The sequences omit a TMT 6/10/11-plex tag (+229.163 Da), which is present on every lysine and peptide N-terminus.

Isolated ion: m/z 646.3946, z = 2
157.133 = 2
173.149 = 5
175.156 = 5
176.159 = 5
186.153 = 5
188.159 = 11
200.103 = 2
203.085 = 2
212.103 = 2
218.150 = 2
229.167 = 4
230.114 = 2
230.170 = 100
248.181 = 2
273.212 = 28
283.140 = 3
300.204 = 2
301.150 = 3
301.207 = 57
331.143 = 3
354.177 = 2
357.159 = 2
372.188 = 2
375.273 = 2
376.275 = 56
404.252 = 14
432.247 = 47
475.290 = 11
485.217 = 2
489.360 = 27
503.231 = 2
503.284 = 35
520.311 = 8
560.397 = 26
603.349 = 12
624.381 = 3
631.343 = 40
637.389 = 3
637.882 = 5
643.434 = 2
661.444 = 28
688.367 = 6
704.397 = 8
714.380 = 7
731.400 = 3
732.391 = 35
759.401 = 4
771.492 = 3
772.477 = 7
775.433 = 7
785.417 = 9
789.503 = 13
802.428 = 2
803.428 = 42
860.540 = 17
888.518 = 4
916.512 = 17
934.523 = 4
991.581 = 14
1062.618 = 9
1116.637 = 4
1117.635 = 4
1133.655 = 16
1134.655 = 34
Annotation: 200.10 = int(AQ) | 203.09 = int(MA) | 212.10 = int(QT-H2O) | 230.11 = int(QT) | 230.17 = cleaved tag | 273.21 = a1+ | 283.14 = int(AQT-H2O) | 301.15 = int(AQT) | 301.21 = b1+ | 331.14 = int(MAQ) | 372.19 = int(AQTA) | 376.28 = y1+ | 404.25 = a2+ | 432.25 = b2+ | 475.29 = a3+ | 489.36 = y2+ | 503.28 = b3+ | 560.40 = y3+ | 603.35 = a4+ | 631.34 = b4+ | 637.39 = precursor-H2O++ | 637.88 = precursor-NH3++ | 643.43 = y4-H2O+ | 661.44 = y4+ | 704.40 = a5+ | 714.38 = b5-H2O+ | 732.39 = b5+ | 771.49 = y5-H2O+ | 772.48 = y5-NH3+ | 775.43 = a6+ | 785.42 = b6-H2O+ | 789.50 = y5+ | 803.43 = b6+ | 860.54 = y6+ | 888.52 = a7+ | 916.51 = b7+ | 991.58 = y7+
Best candidate: AMAQTAIK
Reliability: 0.99
Runners-up: none in contention
PTMs: only the fixed ones | Mass error: +0.9 ppm | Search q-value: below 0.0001 | Protein's organism: Homo sapiens | Precursor neutral mass: 1290.775 Da | Residues whose order the peaks leave open: none

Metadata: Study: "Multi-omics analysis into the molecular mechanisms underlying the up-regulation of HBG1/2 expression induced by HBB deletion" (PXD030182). Sample source (organism): Homo sapiens. FASP trypsin digestion, 6-plex TMT labelling, HPLC peptide fractionation, TiO2 phosphopeptide enrichment; nano-LC (EASY-nLC 1000) C18 gradient with formic acid/acetonitrile, Orbitrap Exploris 480, DDA top-15 HCD. Recorded for this sample: strain: HUDEP2; material: cells; mixed conditions: wild type and HBB knockout. The digesting enzyme was trypsin. Fragmentation technique: HCD.